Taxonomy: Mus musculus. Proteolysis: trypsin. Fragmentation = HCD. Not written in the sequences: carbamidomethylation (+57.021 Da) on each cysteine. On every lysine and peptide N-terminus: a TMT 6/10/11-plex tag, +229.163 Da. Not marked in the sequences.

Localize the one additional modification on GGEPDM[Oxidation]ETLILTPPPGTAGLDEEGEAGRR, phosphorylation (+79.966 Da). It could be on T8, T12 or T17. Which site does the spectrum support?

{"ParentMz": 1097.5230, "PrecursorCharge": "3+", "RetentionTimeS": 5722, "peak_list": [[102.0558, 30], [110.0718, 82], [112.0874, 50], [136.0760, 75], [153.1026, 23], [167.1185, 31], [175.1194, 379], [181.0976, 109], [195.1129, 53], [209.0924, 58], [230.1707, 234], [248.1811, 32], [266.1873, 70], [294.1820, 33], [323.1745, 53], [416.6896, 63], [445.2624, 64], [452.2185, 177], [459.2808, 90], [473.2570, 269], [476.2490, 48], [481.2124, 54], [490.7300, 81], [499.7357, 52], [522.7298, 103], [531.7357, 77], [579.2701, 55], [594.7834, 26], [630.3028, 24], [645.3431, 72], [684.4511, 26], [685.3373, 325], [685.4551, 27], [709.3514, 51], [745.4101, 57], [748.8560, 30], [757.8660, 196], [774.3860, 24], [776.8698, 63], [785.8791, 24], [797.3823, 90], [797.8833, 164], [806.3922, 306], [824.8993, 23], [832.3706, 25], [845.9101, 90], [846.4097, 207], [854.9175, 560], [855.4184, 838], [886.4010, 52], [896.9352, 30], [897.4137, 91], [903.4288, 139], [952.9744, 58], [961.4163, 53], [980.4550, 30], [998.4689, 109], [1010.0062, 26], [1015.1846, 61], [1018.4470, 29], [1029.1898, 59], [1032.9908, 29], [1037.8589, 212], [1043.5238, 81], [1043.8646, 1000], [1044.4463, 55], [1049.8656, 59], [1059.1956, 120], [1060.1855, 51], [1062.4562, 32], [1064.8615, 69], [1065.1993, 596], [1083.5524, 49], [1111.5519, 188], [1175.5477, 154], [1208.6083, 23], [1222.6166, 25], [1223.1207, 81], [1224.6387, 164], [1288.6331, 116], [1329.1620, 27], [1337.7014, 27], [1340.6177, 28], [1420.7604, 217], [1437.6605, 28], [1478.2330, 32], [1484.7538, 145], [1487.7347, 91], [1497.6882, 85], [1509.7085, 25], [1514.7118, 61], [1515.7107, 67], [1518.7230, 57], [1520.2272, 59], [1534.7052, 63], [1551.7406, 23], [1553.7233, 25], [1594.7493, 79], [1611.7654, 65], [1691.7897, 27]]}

Agreement with b8 at 1062.4562, b9 at 1175.5477 and b10 at 1288.6331 is found for T12 but not for T8. Judged by y15^2 at 757.8660, y16^2 at 806.3922 and y17^2 at 854.9175, the fit is to T12 and not to T17. The peptide is GGEPDM[Oxidation]ETLILT[Phospho]PPPGTAGLDEEGEAGRR; the site is T12.

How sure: almost certain
Explained peaks:
175.1194  y1
459.2808  y4
645.3431  y6
323.1745  y6^2
774.3860  y7
903.4288  y8
452.2185  y8^2
1018.4470  y9
594.7834  y11^2
630.3028  y12^2
1514.7118  y15
757.8660  y15^2
1611.7654  y16
806.3922  y16^2
854.9175  y17^2
473.2570  b3
685.3373  b5
832.3706  b6
961.4163  b7
1062.4562  b8
1175.5477  b9
1288.6331  b10
886.4010  y8-NH3
1497.6882  y15-NH3
748.8560  y15-H2O^2
1594.7493  y16-NH3
797.3823  y16-H2O^2
797.8833  y16-NH3^2
1691.7897  y17-NH3
845.9101  y17-H2O^2
846.4097  y17-NH3^2
952.9744  y19-H3PO4^2
897.4137  b7-CH4SO
998.4689  b8-CH4SO
1044.4463  b8-H2O
1111.5519  b9-CH4SO
1224.6387  b10-CH4SO
1484.7538  b12-H3PO4
1518.7230  b12-CH4SO
445.2624  a3
1064.8615  parent-H3PO4^3
167.1185  int(PP-CO)
195.1129  int(PP)
102.0558  immonium E
112.0874  immonium R-NH3
230.1707  cleaved tag
855.4184  y17^2 iso1
1515.7107  y15 iso1